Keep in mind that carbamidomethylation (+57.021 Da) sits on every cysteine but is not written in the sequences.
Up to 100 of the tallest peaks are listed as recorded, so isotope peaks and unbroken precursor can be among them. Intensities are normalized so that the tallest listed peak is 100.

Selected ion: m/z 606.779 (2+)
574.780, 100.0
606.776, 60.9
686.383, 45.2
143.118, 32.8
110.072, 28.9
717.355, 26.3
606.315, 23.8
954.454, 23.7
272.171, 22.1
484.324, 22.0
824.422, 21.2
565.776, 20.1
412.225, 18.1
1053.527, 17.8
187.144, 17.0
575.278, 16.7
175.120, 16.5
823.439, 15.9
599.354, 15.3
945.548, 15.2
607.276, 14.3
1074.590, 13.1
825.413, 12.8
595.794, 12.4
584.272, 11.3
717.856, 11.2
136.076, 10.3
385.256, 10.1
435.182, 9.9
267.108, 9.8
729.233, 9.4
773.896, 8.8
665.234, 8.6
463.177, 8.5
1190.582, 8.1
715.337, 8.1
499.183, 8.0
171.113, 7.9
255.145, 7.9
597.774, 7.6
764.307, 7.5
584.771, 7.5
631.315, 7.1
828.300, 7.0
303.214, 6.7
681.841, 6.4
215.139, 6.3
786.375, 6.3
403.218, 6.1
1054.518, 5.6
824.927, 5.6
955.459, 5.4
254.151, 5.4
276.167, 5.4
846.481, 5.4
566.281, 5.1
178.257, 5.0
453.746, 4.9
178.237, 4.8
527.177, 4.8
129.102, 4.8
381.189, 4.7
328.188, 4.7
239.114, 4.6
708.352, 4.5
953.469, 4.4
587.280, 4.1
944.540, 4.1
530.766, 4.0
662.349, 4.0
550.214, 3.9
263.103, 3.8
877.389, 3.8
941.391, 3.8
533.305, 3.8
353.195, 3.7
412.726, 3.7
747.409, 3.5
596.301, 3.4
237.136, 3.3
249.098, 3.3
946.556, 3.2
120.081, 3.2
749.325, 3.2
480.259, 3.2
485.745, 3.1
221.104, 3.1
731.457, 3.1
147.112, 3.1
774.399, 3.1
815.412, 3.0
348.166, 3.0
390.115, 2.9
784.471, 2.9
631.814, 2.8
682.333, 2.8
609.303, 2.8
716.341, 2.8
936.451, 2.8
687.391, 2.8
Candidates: {"[Gln->pyro-Glu]-QMM[Oxidation]HSDVLPR": 0.95, "[Gln->pyro-Glu]-QM[Oxidation]MHSDVLPR": 0.05}
Same sequence; the site is what is uncertain.
Modifications: cyclisation to pyroglutamate on the N-terminus and oxidation on M3; Molecular formula: C50H81N15O16S2; Theoretical neutral mass: 1211.5427 Da; Intensity explained: 48%; Backbone bonds with an ion: 8 of 9; Precursor neutral mass: 1211.543 Da
Explained peaks (first sequence): H immonium (110.072), y1 (175.120), y2-NH3 (255.145), y2 (272.171), internal-DVL (328.188), y3 (385.256), b3 (390.115), y7-H2O(2+) (403.218), y7(2+) (412.225), y7(2+) 13C (412.726), y8-CH4SO(2+) (453.746), b4-CH4SO (463.177), y4 (484.324), y8(2+) (485.745), a4 (499.183), b4 (527.177), p-CH4SO(2+) (574.780), p-CH4SO(2+) 13C (575.278), p-H2O(2+) (597.774), y5 (599.354), p(2+) (606.776), p(2+) 13C (607.276), b6-CH4SO (665.234), y6 (686.383), y6 13C (687.391), b6 (729.233), b7-CH4SO (764.307), y7 (823.439), b7 (828.300), b8-CH4SO (877.389), b8 (941.391)
Probably mixed in: GITIATAHVEYETEKR, charge 3, m/z 606.65; its peaks: b2 (171.113), y2 (303.214), y4 (533.305), y5 (662.349), y6 (825.413), y7 (954.454), y8 (1053.527), y9 (1190.582)

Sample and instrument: Sample organism: Moorella thermoacetica ATCC 39073. Proteomics of the Moorella thermoacetica-CdS photosynthetic biohybrid system, aiming to clarify electron transport, CO2 fixation and energy production. Recorded for this sample: strain: ATCC 39073. The protease used was trypsin. The instrument was Orbitrap Fusion Lumos, and the fragmentation method was HCD.